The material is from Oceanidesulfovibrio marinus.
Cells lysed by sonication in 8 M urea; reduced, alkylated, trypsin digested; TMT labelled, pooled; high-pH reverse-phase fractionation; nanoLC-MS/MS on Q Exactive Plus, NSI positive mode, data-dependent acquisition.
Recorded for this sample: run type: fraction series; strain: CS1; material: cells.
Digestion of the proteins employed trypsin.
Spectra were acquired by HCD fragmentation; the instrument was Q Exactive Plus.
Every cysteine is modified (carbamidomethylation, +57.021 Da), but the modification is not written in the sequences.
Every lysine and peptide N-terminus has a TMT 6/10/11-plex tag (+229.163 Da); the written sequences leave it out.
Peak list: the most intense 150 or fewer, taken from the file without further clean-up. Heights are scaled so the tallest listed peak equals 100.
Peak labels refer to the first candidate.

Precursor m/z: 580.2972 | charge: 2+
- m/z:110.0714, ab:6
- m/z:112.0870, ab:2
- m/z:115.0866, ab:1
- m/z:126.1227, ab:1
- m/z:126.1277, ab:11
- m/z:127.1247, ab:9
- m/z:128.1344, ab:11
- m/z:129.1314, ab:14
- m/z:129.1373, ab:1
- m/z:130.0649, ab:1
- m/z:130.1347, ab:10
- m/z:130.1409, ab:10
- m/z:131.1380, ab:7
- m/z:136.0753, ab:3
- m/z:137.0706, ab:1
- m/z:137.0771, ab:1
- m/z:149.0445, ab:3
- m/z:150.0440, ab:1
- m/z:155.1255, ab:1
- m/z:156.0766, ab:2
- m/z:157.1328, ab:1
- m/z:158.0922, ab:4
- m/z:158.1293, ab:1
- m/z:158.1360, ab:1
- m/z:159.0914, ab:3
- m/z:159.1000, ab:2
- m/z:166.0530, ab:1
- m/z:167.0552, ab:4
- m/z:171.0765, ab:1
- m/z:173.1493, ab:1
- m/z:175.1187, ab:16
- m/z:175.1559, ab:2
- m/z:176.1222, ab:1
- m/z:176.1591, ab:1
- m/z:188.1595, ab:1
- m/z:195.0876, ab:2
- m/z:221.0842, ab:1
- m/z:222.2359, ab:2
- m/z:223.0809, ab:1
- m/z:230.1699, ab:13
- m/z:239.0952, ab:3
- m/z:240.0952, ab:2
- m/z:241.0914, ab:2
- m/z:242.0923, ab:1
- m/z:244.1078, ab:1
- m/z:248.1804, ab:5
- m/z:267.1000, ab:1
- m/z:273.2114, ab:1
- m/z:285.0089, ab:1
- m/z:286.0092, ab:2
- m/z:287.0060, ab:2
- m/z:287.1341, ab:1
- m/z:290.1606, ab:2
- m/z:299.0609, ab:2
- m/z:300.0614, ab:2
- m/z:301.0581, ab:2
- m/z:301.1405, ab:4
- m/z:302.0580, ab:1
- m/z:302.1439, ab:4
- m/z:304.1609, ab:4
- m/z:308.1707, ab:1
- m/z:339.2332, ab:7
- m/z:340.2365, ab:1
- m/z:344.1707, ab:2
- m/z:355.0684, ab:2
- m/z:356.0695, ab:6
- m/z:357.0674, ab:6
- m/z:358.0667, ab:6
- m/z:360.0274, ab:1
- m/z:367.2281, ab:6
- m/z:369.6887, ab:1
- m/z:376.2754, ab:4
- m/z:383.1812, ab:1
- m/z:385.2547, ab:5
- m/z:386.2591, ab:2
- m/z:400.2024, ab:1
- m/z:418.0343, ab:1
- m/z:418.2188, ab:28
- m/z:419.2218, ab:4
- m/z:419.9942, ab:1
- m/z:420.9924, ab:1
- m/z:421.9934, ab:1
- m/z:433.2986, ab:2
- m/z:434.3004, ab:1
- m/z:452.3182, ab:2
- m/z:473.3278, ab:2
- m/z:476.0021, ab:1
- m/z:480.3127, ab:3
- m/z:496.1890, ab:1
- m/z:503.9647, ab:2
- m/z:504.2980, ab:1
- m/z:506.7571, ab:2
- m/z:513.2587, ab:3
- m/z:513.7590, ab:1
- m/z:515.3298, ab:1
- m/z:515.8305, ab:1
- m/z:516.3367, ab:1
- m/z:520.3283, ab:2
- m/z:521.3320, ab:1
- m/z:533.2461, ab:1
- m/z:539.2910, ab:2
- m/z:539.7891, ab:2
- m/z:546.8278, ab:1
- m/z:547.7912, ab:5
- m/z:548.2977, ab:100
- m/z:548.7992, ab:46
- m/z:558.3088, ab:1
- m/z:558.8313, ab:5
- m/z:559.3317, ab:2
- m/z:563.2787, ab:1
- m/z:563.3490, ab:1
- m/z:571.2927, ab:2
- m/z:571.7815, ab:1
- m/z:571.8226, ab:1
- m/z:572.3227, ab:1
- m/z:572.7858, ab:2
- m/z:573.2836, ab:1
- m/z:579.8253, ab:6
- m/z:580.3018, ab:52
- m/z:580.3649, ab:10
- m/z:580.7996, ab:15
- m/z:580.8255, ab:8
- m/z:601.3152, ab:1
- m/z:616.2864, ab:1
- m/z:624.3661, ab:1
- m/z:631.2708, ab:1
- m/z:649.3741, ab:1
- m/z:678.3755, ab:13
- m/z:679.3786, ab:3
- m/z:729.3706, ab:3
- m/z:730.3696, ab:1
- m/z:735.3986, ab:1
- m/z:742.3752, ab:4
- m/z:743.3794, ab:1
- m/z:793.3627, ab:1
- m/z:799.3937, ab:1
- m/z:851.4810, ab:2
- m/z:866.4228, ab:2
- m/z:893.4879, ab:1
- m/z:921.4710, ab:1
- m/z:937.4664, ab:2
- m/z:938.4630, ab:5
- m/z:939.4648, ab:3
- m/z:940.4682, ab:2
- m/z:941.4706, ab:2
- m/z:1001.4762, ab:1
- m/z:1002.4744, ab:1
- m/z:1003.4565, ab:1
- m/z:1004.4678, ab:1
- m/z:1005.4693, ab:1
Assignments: 110.07 [H immonium]; 112.09 [R-17 immonium]; 126.12 [reporter ion]; 126.13 [reporter ion]; 127.12 [reporter ion]; 128.13 [reporter ion]; 129.13 [reporter ion]; 129.14 [reporter ion]; 130.13 [reporter ion]; 130.14 [reporter ion]; 131.14 [reporter ion]; 158.09 [y1-17]; 159.09 [W immonium]; 175.12 [y1]; 176.12 [y1 isotope]; 230.17 [whole tag]; 339.23 [a1]; 340.24 [a1 isotope]; 344.17 [y2-17]; 367.23 [b1]; 400.20 [b5^2+]; 418.22 [y3]; 419.22 [y3 isotope]; 452.32 [a2]; 480.31 [b2]; 533.25 [y4]; 548.30 [precursor-64^2+]; 548.80 [precursor-64^2+ isotope]; 563.35 [b3-64]; 571.29 [precursor-18^2+]; 571.78 [precursor-17^2+]; 616.29 [y5-64]; 678.38 [b4-64]; 679.38 [b4-64 isotope]; 729.37 [y6-64]; 730.37 [y6-64 isotope]; 735.40 [b5-64]; 742.38 [b4]; 743.38 [b4 isotope]; 793.36 [y6]; 799.39 [b5]; 921.47 [b6-64]
Interpretation: HLM[+15.9949]DGWR, probability 99%
PTMs: oxidation on M3; Mass error: -0.7 ppm; Intensity explained: 56%; Cleavages seen: 6 of 6; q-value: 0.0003; From protein: DUF1737 domain-containing protein (DQK91_21050, A0A6P1ZC29); Protein positions: 31-37; Residues the ladder does not order: none